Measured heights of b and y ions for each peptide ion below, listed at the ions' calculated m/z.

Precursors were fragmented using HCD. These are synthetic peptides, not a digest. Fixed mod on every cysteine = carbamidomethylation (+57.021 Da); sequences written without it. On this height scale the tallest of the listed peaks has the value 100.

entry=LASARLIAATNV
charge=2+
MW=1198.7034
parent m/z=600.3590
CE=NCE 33
|| Mass || rel. int. || label ||
|| 118.09 || 13 || y1 ||
|| 185.13 || 61 || b2 ||
|| 232.13 || 100 || y2 ||
|| 272.16 || 6 || b3 ||
|| 306.70 || 3 || b6++ ||
|| 333.18 || 31 || y3 ||
|| 363.24 || 7 || b7++ ||
|| 398.76 || 20 || b8++ ||
|| 404.21 || 6 || y4 ||
|| 434.27 || 10 || b9++ ||
|| 475.25 || 4 || y5 ||
|| 484.80 || 7 || b10++ ||
|| 499.30 || 16 || b5 ||
|| 541.82 || 2 || b11++ ||
|| 612.38 || 29 || b6 ||
|| 725.47 || 70 || b7 ||
|| 796.50 || 71 || b8 ||
|| 857.52 || 2 || y8 ||
|| 867.54 || 89 || b9 ||
|| 928.56 || 3 || y9 ||
|| 968.59 || 59 || b10 ||
|| 1015.59 || 20 || y10 ||
|| 1082.63 || 22 || b11 ||
|| 1086.63 || 5 || y11 ||

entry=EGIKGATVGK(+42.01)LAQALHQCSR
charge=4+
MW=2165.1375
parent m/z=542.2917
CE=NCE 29
|| Mass || rel. int. || label ||
|| 175.12 || 1 || y1 ||
|| 262.15 || 1 || y2 ||
|| 300.16 || 3 || b3 ||
|| 344.15 || 7 || y5++ ||
|| 395.20 || 2 || y10+++ ||
|| 400.70 || 6 || y6++ ||
|| 422.18 || 6 || y3 ||
|| 436.21 || 10 || y7++ ||
|| 451.91 || 8 || y11+++ ||
|| 470.91 || 3 || y12+++ ||
|| 485.27 || 1 || b5 ||
|| 500.24 || 16 || y8++ ||
|| 503.94 || 1 || y13+++ ||
|| 535.76 || 94 || y9++ ||
|| 550.24 || 15 || y4 ||
|| 556.31 || 5 || b6 ||
|| 592.30 || 100 || y10++ ||
|| 657.36 || 18 || b7 ||
|| 677.36 || 30 || y11++ ||
|| 687.30 || 27 || y5 ||
|| 705.87 || 57 || y12++ ||
|| 755.40 || 3 || y13++ ||
|| 756.43 || 11 || b8 ||
|| 800.38 || 12 || y6 ||
|| 813.45 || 11 || b9 ||
|| 871.42 || 10 || y7 ||
|| 983.55 || 7 || b10 ||
|| 999.48 || 5 || y8 ||
|| 1070.52 || 5 || y9 ||
|| 1183.60 || 2 || y10 ||

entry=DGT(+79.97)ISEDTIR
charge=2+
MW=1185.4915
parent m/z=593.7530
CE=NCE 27
|| Mass || rel. int. || label ||
|| 173.06 || 2 || b2 ||
|| 175.12 || 5 || y1 ||
|| 354.07 || 16 || b3 ||
|| 389.25 || 4 || y3 ||
|| 467.15 || 2 || b4 ||
|| 504.28 || 8 || y4 ||
|| 633.32 || 14 || y5 ||
|| 720.35 || 100 || y6 ||
|| 833.44 || 14 || y7 ||

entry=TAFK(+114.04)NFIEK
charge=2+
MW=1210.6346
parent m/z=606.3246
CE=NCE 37
|| Mass || rel. int. || label ||
|| 147.11 || 71 || y1 ||
|| 173.09 || 85 || b2 ||
|| 276.16 || 76 || y2 ||
|| 320.16 || 6 || b3 ||
|| 389.24 || 39 || y3 ||
|| 446.75 || 6 || y6++ ||
|| 520.28 || 25 || y7++ ||
|| 536.31 || 46 || y4 ||
|| 555.80 || 4 || y8++ ||
|| 562.30 || 5 || b4 ||
|| 650.35 || 100 || y5 ||
|| 676.34 || 4 || b5 ||
|| 823.41 || 6 || b6 ||
|| 892.49 || 52 || y6 ||
|| 936.49 || 2 || b7 ||
|| 1039.56 || 40 || y7 ||
|| 1110.59 || 6 || y8 ||

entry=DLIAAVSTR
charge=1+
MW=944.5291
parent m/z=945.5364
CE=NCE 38
|| Mass || rel. int. || label ||
|| 175.12 || 51 || y1 ||
|| 229.12 || 71 || b2 ||
|| 276.17 || 14 || y2 ||
|| 342.20 || 100 || b3 ||
|| 363.20 || 15 || y3 ||
|| 413.24 || 89 || b4 ||
|| 462.27 || 9 || y4 ||
|| 484.28 || 54 || b5 ||
|| 533.30 || 10 || y5 ||
|| 583.34 || 7 || b6 ||
|| 604.34 || 10 || y6 ||
|| 717.43 || 5 || y7 ||
|| 830.51 || 70 || y8 ||

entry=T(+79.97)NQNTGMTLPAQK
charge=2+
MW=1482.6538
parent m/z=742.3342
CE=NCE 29
|| Mass || rel. int. || label ||
|| 147.11 || 7 || y1 ||
|| 275.17 || 7 || y2 ||
|| 346.21 || 6 || y3 ||
|| 443.26 || 100 || y4 ||
|| 556.35 || 13 || y5 ||
|| 657.39 || 16 || y6 ||
|| 788.43 || 10 || y7 ||
|| 845.45 || 27 || y8 ||
|| 946.50 || 19 || y9 ||
|| 1060.55 || 46 || y10 ||
|| 1188.60 || 3 || y11 ||
|| 1302.65 || 4 || y12 ||